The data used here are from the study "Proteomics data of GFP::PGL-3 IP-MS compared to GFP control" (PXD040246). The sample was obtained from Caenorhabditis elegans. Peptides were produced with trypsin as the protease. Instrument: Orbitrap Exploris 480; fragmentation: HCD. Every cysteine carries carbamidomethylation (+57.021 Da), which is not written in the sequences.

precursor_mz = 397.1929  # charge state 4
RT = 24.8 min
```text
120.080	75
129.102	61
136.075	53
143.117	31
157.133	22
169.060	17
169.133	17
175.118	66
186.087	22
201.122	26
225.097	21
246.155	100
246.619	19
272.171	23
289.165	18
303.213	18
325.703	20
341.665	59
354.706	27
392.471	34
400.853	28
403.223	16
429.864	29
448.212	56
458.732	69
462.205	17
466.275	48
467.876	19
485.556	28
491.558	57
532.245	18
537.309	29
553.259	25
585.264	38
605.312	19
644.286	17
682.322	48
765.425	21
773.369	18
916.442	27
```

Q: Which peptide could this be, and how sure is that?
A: IANSHFSFPHSDAR 99%

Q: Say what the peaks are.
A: {"y_2": 246.155, "immonium F": 120.080, "y_1": 175.118, "y_6++": 341.665, "y_13+++": 491.558, "y_4": 448.212, "y_6": 682.322, "y_5": 585.264, "y_11+++": 429.864, "y_10+++": 400.853, "int(AN)": 186.087, "a_2": 157.133, "int(SH)": 225.097, "y_12+++": 467.876, "y_9++": 532.245, "y_11++": 644.286}

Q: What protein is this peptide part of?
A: Methyltransferase domain-containing protein (metl-13, Q17539), residues 495 to 508.

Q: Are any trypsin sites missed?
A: It has none.

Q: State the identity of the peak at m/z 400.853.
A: At m/z 400.853: y_10+++, corresponding to the last 10 residues (HFSFPHSDAR), charge 3+.